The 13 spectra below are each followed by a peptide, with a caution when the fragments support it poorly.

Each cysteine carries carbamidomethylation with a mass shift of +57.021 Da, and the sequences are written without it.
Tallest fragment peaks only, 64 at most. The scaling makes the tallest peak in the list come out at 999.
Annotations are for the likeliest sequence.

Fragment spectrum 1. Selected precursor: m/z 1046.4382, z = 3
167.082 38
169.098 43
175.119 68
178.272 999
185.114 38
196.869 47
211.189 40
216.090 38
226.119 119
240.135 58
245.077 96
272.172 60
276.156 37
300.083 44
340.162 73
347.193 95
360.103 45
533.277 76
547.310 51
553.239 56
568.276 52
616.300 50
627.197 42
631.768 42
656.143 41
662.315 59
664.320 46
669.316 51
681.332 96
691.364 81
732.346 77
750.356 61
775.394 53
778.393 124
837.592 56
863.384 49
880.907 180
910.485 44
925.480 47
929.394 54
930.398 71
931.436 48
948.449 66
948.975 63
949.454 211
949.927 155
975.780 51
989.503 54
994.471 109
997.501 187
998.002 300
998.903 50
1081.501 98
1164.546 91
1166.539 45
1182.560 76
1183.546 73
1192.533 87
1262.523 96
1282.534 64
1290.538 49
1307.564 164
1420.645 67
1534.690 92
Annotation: 1307.564 y13-H3PO4 | 778.393 y8 | 994.471 y10 | 1081.501 b11-H3PO4 | 681.332 b7 | 1262.523 b12-H2O | 347.193 y3 | 1534.690 y15-H3PO4 | 1192.533 y12-H3PO4 | 691.364 y7 | 1182.560 b12-H3PO4 | 340.162 int PQN | 1183.546 b12-H3PO4 13C | 1420.645 y14-H3PO4 | 750.356 b8-H3PO4 | 553.239 b6 | 929.394 y17^2 | 568.276 int PQNLD | 547.310 y5 | 998.903 b18-H2O^2 | 631.768 b12-H2O^2 | 276.156 y2
Suggested sequence: GSPSHSKS(+79.97)PAYTPQNLDS(+79.97)ESESGSSIAEK 80% / GSPSHSKS(+79.97)PAYTPQNLDSES(+79.97)ESGSSIAEK 5% / GSPSHSKSPAYT(+79.97)PQNLDS(+79.97)ESESGSSIAEK 5%
Positional isomers that this scan does not fully resolve.

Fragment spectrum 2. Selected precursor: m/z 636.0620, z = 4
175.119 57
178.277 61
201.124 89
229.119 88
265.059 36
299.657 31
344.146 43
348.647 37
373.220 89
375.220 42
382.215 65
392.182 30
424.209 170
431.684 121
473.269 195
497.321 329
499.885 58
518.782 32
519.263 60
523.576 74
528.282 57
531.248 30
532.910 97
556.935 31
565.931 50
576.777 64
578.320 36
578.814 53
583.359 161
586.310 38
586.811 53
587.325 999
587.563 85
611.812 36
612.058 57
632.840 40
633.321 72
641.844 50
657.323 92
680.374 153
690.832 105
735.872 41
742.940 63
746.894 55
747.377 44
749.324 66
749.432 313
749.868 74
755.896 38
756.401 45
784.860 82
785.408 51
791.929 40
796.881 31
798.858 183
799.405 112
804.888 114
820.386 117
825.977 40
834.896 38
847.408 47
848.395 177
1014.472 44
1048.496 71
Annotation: no assignments
Suggested sequence: no reliable match

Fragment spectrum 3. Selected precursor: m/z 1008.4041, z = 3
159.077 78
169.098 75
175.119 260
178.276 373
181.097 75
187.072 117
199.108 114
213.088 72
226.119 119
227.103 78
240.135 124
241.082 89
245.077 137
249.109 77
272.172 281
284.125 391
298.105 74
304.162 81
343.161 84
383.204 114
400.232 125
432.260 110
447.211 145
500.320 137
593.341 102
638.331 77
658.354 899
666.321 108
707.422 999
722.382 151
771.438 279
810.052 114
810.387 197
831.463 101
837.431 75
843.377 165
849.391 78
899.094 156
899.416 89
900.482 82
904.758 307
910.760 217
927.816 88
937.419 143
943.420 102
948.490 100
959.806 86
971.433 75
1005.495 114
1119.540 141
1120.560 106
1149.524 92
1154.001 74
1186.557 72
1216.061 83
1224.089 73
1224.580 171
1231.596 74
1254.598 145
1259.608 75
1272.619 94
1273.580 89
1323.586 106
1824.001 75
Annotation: 658.354 y5 | 284.125 b3 | 771.438 y6 | 175.119 y1 | 722.382 int PREPLE | 1119.540 b10 | 383.204 int PRE | 1005.495 b9 | 432.260 y3 | 666.321 b6 | 1120.560 b10 13C | 593.341 int PREPL | 1272.619 y11-H3PO4 | 900.482 y7 | 304.162 y2 | 638.331 a6 | 1259.608 b12-H3PO4 | 169.098 b2 | 1186.557 y10-NH3
Suggested sequence: PADPREPLENS(+79.97)AS(+79.97)ES(+79.97)SDTELPEKER 40% / PADPREPLENS(+79.97)AS(+79.97)ESS(+79.97)DTELPEKER 35% / PADPREPLENS(+79.97)ASES(+79.97)S(+79.97)DTELPEKER 5% / PADPREPLENS(+79.97)AS(+79.97)ESSDT(+79.97)ELPEKER 5%
Positional isomers that this scan does not fully resolve.

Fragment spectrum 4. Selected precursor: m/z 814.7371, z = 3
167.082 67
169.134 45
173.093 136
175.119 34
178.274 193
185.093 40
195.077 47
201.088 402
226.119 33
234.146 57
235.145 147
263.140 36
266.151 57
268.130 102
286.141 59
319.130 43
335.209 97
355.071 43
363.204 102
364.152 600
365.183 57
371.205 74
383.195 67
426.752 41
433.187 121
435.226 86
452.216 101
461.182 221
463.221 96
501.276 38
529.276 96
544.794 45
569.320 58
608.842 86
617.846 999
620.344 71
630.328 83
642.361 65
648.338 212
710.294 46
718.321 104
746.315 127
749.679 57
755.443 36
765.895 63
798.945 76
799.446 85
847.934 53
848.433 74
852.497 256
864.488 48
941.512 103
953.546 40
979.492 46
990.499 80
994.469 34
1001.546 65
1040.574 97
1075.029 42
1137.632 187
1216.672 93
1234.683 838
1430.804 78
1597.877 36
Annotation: 617.846 y12^2 | 1234.683 y12 | 364.152 b3 | 201.088 b2 | 852.497 y8 | 461.182 int PS(+79.97)PV | 1137.632 y11 | 235.145 int YV-CO | 173.093 a2 | 941.512 y19-H3PO4^2 | 268.130 int PST-H2O | 1040.574 y10 | 529.276 y5 | 463.221 b4 | 1216.672 y12-H2O | 435.226 a4 | 608.842 y12-H2O^2 | 799.446 y16-H3PO4^2 13C | 990.499 y19^2 | 1430.804 y14 | 798.945 y16-H3PO4^2 | 848.433 y16^2 13C | 371.205 y3 | 383.195 int PSTP | 167.082 int PS-H2O | 642.361 y6 | 286.141 int PST | 569.320 y11^2 | 234.146 y2 | 847.934 y16^2 | 426.752 y8^2 | 953.546 y9 | 185.093 int PS | 755.443 y7 | 263.140 int YV
Suggested sequence: AEYVPSTPS(+79.97)PVPPSTPLLSAHSK 98%

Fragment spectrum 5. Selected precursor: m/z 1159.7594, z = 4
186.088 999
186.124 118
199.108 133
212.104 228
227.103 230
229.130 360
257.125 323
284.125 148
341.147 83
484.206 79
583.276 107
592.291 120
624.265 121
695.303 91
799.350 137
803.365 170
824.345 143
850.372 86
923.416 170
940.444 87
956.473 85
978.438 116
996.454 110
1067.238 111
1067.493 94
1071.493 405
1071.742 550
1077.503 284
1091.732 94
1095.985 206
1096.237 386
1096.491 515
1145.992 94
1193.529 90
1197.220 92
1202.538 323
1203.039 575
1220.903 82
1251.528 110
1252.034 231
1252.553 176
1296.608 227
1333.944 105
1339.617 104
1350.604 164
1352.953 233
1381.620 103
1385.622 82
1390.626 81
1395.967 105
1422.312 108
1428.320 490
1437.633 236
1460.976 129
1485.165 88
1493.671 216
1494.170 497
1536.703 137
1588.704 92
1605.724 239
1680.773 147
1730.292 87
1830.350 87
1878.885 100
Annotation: no assignments
Suggested sequence: unassigned

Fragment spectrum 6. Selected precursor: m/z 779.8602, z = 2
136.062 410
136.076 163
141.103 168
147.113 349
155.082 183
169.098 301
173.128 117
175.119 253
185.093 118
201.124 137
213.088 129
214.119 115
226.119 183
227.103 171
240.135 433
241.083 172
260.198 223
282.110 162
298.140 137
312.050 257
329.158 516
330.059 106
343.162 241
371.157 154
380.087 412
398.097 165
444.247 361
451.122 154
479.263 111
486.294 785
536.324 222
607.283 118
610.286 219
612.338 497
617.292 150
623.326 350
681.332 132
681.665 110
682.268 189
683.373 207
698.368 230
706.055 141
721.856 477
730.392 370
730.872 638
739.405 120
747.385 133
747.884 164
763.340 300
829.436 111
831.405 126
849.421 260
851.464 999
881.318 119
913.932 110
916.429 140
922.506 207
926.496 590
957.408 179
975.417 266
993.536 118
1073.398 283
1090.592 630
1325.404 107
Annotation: 851.464 y9 | 730.872 prec-H3PO4^2 | 1090.592 y12 | 612.338 y6 | 240.135 int APA | 380.087 b3-H2O | 444.247 y4 | 623.326 y14-NH3^2 | 147.113 y1 | 610.286 b7-H3PO4 | 922.506 y10 | 683.373 y7 | 398.097 b3 | 371.157 b4-H3PO4 | 451.122 b4-H2O | 298.140 int PAE | 993.536 y11 | 214.119 int AAA | 479.263 int PAAPAA
Suggested sequence: S(+79.97)ETAPAAPAAAPPAEK 95%

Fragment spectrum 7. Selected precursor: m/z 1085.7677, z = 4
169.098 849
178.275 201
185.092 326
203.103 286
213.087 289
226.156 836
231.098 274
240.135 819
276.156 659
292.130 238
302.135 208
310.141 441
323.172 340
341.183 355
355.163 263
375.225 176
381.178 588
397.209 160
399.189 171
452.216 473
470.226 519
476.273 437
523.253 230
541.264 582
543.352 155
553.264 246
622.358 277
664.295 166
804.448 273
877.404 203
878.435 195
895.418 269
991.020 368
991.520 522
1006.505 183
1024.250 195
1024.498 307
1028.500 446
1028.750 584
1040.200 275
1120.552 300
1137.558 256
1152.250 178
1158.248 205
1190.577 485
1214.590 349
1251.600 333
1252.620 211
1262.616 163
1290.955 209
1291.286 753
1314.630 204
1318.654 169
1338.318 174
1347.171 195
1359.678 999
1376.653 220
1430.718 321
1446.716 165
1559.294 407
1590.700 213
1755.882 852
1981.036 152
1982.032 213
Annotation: 1359.678 y13 | 1755.882 y17 | 169.098 int PA | 226.156 int PK | 240.135 int PAA | 1291.286 y38^3 13C | 276.156 y2 | 381.178 b4-H2O | 541.264 int PAATEA | 991.520 y19^2 13C | 470.226 b5 | 1190.577 y35^3 | 452.216 b5-H2O | 310.141 b3-H2O | 476.273 y4 | 1559.294 y31^2 | 991.020 y19^2 | 341.183 int TPAA | 1430.718 y14 | 1120.552 y10 | 213.087 b2-H2O | 203.103 a2 | 622.358 int PKPVEA | 231.098 b2 | 804.448 y7 | 553.264 b6-H2O | 1982.032 y19 13C | 1290.955 y38^3 | 302.135 int ATE | 1314.630 y39^3 | 1347.171 y27^2 | 1006.505 y9 | 375.225 y3 | 1338.318 y40^3 | 399.189 b4 | 1318.654 y26^2 | 1446.716 y29^2 | 1262.616 y12 | 397.209 int PVEA | 1981.036 y19
Suggested sequence: ETPAATEAPS(+79.97)STPKAQGPAASAEEPKPVEAPAANSDQTVTVKE 45% / ETPAATEAPSST(+79.97)PKAQGPAASAEEPKPVEAPAANSDQTVTVKE 35% / ETPAATEAPSS(+79.97)TPKAQGPAASAEEPKPVEAPAANSDQTVTVKE 15%
Positional isomers that this scan does not fully resolve.

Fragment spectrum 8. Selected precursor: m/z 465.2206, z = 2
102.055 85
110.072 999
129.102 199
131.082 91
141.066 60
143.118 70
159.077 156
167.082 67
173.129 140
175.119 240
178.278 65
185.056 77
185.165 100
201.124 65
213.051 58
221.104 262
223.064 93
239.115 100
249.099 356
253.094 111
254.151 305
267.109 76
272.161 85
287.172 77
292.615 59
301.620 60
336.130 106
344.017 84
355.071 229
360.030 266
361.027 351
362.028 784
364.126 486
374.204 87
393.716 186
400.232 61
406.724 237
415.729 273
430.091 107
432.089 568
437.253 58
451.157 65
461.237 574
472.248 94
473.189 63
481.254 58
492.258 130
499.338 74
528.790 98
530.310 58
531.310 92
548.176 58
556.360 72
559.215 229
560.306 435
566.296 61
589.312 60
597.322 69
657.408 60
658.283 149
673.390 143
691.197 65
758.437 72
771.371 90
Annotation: 461.237 y5-H3PO4 | 560.306 y6-H3PO4 | 254.151 b3-H2O | 559.215 y5 | 129.102 y1-H2O | 159.077 b2 | 658.283 y6 | 673.390 y7-H3PO4 | 131.082 a2 | 771.371 y7 | 374.204 y4-H3PO4 | 272.161 b3 | 287.172 y3-H3PO4 | 141.066 b2-H2O
Suggested sequence: ASLVSSAS(+79.97)K 90% / ASLVSS(+79.97)ASK 10%
Positional isomers that this scan does not fully resolve.

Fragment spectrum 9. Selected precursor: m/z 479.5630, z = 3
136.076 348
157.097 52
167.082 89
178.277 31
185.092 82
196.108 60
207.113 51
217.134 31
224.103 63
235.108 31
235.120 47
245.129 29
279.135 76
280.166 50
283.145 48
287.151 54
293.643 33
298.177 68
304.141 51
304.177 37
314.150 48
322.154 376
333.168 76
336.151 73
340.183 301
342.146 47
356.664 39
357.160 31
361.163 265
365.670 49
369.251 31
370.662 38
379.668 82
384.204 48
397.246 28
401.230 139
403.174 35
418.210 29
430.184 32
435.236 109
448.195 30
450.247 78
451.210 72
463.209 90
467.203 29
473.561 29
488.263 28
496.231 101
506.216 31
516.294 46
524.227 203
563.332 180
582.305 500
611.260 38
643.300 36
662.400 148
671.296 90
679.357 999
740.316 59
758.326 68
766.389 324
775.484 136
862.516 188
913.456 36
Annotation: no assignments
Suggested sequence: unidentified

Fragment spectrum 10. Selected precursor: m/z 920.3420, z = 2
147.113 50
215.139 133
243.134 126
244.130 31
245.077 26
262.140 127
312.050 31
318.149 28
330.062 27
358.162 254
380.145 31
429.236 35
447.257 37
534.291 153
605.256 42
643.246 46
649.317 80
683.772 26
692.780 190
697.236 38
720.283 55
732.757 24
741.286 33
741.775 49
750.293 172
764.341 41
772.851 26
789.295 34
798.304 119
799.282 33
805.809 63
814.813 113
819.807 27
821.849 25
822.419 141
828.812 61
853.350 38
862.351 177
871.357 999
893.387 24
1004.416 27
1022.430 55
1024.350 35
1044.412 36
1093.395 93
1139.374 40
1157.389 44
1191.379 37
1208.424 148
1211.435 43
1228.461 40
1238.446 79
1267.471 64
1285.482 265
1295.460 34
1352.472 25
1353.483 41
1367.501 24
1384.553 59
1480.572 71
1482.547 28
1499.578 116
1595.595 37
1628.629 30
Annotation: no assignments
Suggested sequence: not identified

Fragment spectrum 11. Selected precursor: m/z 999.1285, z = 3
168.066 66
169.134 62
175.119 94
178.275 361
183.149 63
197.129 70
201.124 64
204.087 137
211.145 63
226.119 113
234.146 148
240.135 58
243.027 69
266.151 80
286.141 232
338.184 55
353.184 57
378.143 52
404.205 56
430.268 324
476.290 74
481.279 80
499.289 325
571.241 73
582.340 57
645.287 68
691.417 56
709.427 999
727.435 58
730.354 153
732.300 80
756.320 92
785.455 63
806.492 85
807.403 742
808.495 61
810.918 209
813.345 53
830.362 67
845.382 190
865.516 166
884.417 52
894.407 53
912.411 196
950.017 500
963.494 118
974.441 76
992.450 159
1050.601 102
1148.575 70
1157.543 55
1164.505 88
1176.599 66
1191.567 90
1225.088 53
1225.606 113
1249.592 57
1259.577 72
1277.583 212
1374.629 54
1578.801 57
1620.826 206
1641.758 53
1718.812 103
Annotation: no assignments
Suggested sequence: not identified

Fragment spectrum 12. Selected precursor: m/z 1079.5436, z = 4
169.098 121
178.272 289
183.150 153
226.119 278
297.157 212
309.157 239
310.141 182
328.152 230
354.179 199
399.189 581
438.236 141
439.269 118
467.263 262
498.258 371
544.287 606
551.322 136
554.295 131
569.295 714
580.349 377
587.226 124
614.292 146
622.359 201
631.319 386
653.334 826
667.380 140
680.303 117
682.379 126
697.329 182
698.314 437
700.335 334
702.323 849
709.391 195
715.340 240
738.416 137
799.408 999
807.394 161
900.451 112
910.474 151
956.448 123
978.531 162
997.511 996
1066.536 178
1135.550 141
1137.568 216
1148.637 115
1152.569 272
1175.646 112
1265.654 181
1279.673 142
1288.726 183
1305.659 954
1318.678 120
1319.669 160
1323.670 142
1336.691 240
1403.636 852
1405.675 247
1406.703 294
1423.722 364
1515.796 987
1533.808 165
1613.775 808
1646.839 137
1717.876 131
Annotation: no assignments
Suggested sequence: no confident match

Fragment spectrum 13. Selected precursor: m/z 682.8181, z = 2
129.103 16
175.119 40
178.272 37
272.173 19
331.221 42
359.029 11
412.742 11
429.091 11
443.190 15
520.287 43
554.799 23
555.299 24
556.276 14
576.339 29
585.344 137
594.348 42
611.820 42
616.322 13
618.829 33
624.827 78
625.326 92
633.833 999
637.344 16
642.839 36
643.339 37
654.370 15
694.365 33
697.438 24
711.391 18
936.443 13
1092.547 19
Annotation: 633.833 prec-H3PO4^2 | 520.287 y10^2 | 331.221 y2 | 175.119 y1 | 694.365 y6-NH3 | 555.299 y11-H3PO4^2 13C | 554.799 y11-H3PO4^2 | 1092.547 b12-H3PO4 | 711.391 y6 | 637.344 y5-NH3 | 654.370 y5 | 443.190 b6-H3PO4 | 556.276 b7-H3PO4 | 936.443 b11-H3PO4 | 412.742 y7^2
Suggested sequence: TGS(+79.97)SGALGPPERR 85% / T(+79.97)GSSGALGPPERR 5% / TGSS(+79.97)GALGPPERR 5%
Positional isomers that this scan does not fully resolve.

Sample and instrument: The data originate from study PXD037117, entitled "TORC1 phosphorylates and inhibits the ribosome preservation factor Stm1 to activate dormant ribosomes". The study's record names Saccharomyces cerevisiae and Homo sapiens. Spectra from Orbitrap Fusion Lumos.